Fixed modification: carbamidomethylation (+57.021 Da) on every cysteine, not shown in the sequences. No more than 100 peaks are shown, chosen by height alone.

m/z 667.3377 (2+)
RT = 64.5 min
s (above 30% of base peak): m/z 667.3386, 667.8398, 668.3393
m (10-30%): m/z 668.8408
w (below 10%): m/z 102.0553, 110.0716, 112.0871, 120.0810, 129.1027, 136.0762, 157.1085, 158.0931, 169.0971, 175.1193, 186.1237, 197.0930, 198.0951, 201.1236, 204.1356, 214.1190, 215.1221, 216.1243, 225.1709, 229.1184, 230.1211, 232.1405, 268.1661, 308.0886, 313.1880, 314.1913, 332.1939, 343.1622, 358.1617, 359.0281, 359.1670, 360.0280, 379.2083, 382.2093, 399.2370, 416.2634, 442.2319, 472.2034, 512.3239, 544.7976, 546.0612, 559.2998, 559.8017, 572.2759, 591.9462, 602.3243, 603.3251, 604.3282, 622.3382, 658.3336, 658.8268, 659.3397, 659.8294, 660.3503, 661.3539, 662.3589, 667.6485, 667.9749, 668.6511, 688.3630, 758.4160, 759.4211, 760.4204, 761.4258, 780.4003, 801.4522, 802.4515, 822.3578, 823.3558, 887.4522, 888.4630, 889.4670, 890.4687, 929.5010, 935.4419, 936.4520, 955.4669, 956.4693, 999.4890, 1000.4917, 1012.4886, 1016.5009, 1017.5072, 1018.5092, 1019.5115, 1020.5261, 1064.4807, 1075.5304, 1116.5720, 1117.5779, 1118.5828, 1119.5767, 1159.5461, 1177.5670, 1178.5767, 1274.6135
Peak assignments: 102.0553 is immonium E, 112.0871 is immonium R-NH3, 120.0810 is immonium F, 157.1085 is y1-H2O+, 158.0931 is y1-NH3+, 175.1193 is y1+, 268.1661 is int IPG, 379.2083 is y3+, 382.2093 is b3-NH3+, 399.2370 is b3+, 512.3239 is b4+, 658.3336 is precursor-H2O++, 658.8268 is precursor-NH3++, 667.3386 is precursor++, 667.8398 is precursor++ iso1, 668.3393 is precursor++ iso2, 668.8408 is precursor++ iso3, 822.3578 is y7+, 823.3558 is y7+ iso1, 935.4419 is y8+, 936.4520 is y8+ iso1, 955.4669 is b8+, 956.4693 is b8+ iso1, 1012.4886 is b9+, 1064.4807 is y9+, 1159.5461 is b10+, 1177.5670 is y10+, 1178.5767 is y10+ iso1
Leading candidate: RLEIPGCEGFR, secure, 99%
Modified residues: only the fixed ones; Monoisotopic mass: 1332.6609 Da; Mass error: -0.0 ppm; Bond coverage: 7 of 10; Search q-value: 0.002; Precursor neutral mass: 1332.661 Da; Cleavage: one end was not made by the enzyme

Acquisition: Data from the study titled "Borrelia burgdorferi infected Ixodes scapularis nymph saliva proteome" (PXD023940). Protease used: trypsin. Data were collected on Q Exactive.